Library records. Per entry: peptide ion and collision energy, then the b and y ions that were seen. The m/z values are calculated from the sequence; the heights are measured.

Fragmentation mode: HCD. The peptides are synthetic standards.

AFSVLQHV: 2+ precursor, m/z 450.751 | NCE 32
[
118.086 [900] "y1"
219.113 [3401] "b2"
255.145 [10000] "y2"
306.145 [800] "b3"
383.204 [1200] "y3"
496.288 [3601] "y4"
595.356 [2000] "y5"
682.388 [6299] "y6"
829.457 [300] "y7"
]

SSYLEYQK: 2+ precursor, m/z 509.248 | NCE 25
[
147.113 [1400] "y1"
175.071 [4600] "b2"
275.171 [800] "y2"
338.135 [2200] "b3"
340.684 [100] "y5^2"
422.216 [4600] "y6^2"
438.235 [2700] "y3"
451.219 [600] "b4"
465.732 [500] "y7^2"
567.277 [7202] "y4"
580.261 [400] "b5"
680.361 [10000] "y5"
743.325 [100] "b6"
843.425 [9902] "y6"
871.383 [100] "b7"
930.457 [1200] "y7"
]

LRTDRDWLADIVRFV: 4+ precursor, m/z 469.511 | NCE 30
[
118.086 [400] "y1"
260.666 [200] "y4^2"
265.155 [300] "y2"
317.208 [200] "y5^2"
379.201 [1400] "b6^2"
421.256 [2700] "y3"
472.241 [1200] "b7^2"
520.324 [5298] "y4"
528.783 [3401] "b8^2"
537.630 [700] "b13^3"
564.301 [2100] "b9^2"
621.815 [10000] "b10^2"
633.408 [1200] "y5"
678.357 [900] "b11^2"
748.435 [1600] "y6"
819.472 [200] "y7"
]

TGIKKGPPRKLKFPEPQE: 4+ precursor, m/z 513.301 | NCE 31
[
148.060 [3501] "y1"
159.076 [200] "b2"
276.119 [100] "y2"
373.172 [300] "y3"
435.622 [100] "b12^3"
484.645 [300] "b13^3"
516.996 [700] "b14^3"
528.350 [200] "b5"
560.010 [10000] "b15^3"
592.361 [2100] "b16^3"
635.047 [2900] "b17^3"
650.383 [200] "y17^3"
652.930 [100] "b12^2"
726.464 [200] "b13^2"
839.512 [600] "b15^2"
]

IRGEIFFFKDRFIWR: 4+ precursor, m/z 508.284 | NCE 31
[
175.119 [877] "y1"
228.632 [175] "b4^2"
389.230 [877] "y5^2"
389.886 [702] "y8^3"
438.908 [1578] "y9^3"
446.743 [702] "y6^2"
456.257 [3508] "b4"
470.594 [175] "b11^3"
487.931 [1053] "y10^3"
510.791 [3333] "y7^2"
569.341 [5967] "b5"
584.325 [9121] "y8^2"
621.351 [526] "y4"
627.338 [351] "b10^2"
657.859 [10000] "y9^2"
705.388 [175] "b11^2"
716.409 [3684] "b6"
731.393 [2632] "y10^2"
863.477 [702] "b7"
]

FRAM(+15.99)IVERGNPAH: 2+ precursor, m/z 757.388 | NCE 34
[
156.077 [10000] "y1"
227.114 [625] "y2"
304.177 [2812] "b2"
324.167 [3750] "y3"
375.214 [312] "b3"
438.210 [312] "y4"
495.231 [1250] "y5"
595.809 [938] "b10^2"
635.333 [312] "b5"
651.332 [1250] "y6"
679.854 [1562] "b12^2"
683.854 [312] "y12^2"
734.402 [312] "b6"
780.375 [625] "y7"
863.444 [625] "b7"
879.443 [1250] "y8"
992.527 [938] "y9"
1076.567 [312] "b9"
1210.600 [625] "y11"
]

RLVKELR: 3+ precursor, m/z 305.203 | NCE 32
[
144.605 [100] "y2^2"
175.119 [7700] "y1"
270.192 [9800] "b2"
273.174 [100] "y4^2"
288.203 [10000] "y2"
313.703 [500] "b5^2"
369.261 [3701] "b3"
417.246 [8799] "y3"
497.356 [1000] "b4"
545.341 [2900] "y4"
644.409 [200] "y5"
]

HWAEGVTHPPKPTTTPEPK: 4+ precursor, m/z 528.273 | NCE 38
[
147.113 [2000] "y1"
187.108 [300] "y3^2"
235.634 [200] "y4^2"
244.166 [10000] "y2"
324.146 [4600] "b2"
373.208 [200] "y3"
391.185 [100] "b7^2"
395.183 [700] "b3"
435.732 [400] "y8^2"
459.714 [700] "b8^2"
470.261 [2500] "y4"
508.241 [100] "b9^2"
524.225 [700] "b4"
548.306 [100] "y10^2"
571.309 [900] "y5"
581.247 [1600] "b5"
596.832 [2400] "y11^2"
620.815 [400] "b11^2"
672.356 [900] "y6"
680.315 [1500] "b6"
719.865 [100] "b13^2"
773.404 [1000] "y7"
781.363 [1801] "b7"
858.452 [200] "y16^2"
870.457 [2000] "y8"
918.422 [700] "b8"
998.552 [100] "y9"
1095.604 [500] "y10"
1192.657 [600] "y11"
]

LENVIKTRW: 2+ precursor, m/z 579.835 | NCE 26
[
205.097 [900] "y1"
243.134 [2800] "b2"
357.177 [4399] "b3"
361.198 [600] "y2"
401.750 [300] "y6^2"
456.245 [3799] "b4"
458.772 [9702] "y7^2"
462.246 [2700] "y3"
477.790 [3000] "b8^2"
523.293 [3601] "y8^2"
569.329 [1200] "b5"
590.341 [5400] "y4"
703.425 [10000] "y5"
802.493 [2200] "y6"
916.536 [5098] "y7"
1045.579 [400] "y8"
]

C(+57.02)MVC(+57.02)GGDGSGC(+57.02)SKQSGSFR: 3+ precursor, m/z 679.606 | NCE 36
[
175.119 [2700] "y1"
292.078 [10000] "b2"
391.147 [3999] "b3"
409.219 [600] "y3"
466.241 [2500] "y4"
528.748 [700] "y9^2"
553.273 [5698] "y5"
557.259 [1200] "y10^2"
600.775 [600] "y11^2"
629.286 [3799] "y12^2"
681.331 [6699] "y6"
686.799 [900] "y13^2"
715.310 [900] "y14^2"
743.821 [5200] "y15^2"
809.426 [2300] "y7"
823.836 [7100] "y16^2"
873.370 [2400] "y17^2"
896.458 [5801] "y8"
1056.489 [1000] "y9"
1113.511 [3601] "y10"
1200.543 [800] "y11"
1257.564 [3501] "y12"
1486.634 [700] "y15"
]

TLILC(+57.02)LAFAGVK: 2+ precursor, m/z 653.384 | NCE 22
[
147.113 [800] "y1"
215.139 [7500] "b2"
246.181 [200] "y2"
303.203 [800] "y3"
328.223 [5498] "b3"
374.240 [800] "y4"
433.234 [500] "y8^2"
441.307 [1700] "b4"
489.776 [900] "y9^2"
521.308 [1801] "y5"
546.318 [6001] "y10^2"
592.345 [2300] "y6"
601.338 [800] "b5"
602.860 [400] "y11^2"
705.429 [2400] "y7"
714.422 [600] "b6"
785.459 [600] "b7"
865.460 [7998] "y8"
932.527 [200] "b8"
978.544 [10000] "y9"
1003.565 [300] "b9"
1060.586 [200] "b10"
1091.628 [6802] "y10"
1159.654 [400] "b11"
]

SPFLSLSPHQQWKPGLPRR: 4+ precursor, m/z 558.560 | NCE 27
[
175.119 [600] "y1"
185.092 [1400] "b2"
332.160 [1899] "b3"
348.219 [500] "y6^2"
445.245 [700] "b4"
468.265 [1100] "y11^3"
500.616 [2100] "y12^3"
505.306 [300] "y8^2"
529.627 [2000] "y13^3"
532.277 [600] "b5"
547.785 [200] "b10^2"
567.322 [2100] "y14^3"
569.336 [600] "y9^2"
596.332 [10000] "y15^3"
633.365 [700] "y10^2"
634.027 [6201] "y16^3"
645.361 [300] "b6"
683.050 [3000] "y17^3"
695.431 [200] "y6"
701.894 [400] "y11^2"
715.401 [700] "y18^3"
750.421 [2200] "y12^2"
793.937 [1801] "y13^2"
850.479 [500] "y14^2"
893.995 [1600] "y15^2"
]